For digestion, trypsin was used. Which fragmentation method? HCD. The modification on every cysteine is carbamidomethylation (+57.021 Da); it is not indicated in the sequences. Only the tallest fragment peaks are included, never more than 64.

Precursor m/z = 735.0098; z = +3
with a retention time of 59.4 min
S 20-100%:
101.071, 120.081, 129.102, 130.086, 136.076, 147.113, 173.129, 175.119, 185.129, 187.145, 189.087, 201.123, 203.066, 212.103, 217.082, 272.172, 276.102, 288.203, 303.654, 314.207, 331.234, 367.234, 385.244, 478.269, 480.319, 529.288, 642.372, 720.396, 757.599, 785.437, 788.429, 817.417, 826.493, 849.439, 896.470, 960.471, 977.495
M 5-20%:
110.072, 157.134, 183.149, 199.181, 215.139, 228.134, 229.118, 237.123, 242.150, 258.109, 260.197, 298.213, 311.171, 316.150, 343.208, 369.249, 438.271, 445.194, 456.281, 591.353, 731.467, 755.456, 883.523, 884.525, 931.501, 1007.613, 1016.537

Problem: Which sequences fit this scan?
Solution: SDLEM(+15.99)QYETLQEELM(+15.99)ALK
Confidence: 99%

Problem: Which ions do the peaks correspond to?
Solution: imm. Y = 136.076, y1-H2O = 129.102, y3-NH3 = 314.207, y7 = 849.439, y1 = 147.113, y8 = 977.495, y8-NH3 = 960.471, y7-CH4SO = 785.437, y6 = 720.396, y3 = 331.234, y4 = 478.269, y1-NH3 = 130.086, b2 = 203.066, imm. Q = 101.071, b4 = 445.194, y5 = 591.353, b3 = 316.150, y2 = 260.197

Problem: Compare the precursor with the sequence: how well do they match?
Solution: theoretical_mz=735.0097; error=+0.2 ppm.

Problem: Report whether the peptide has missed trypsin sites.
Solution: There are none.

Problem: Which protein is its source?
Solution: Keratin, type I cytoskeletal 9 (KRT9, P35527, Homo sapiens), residues 272 to 289.

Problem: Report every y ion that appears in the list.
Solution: y1, y2, y3, y4, y5, y6, y7 and y8.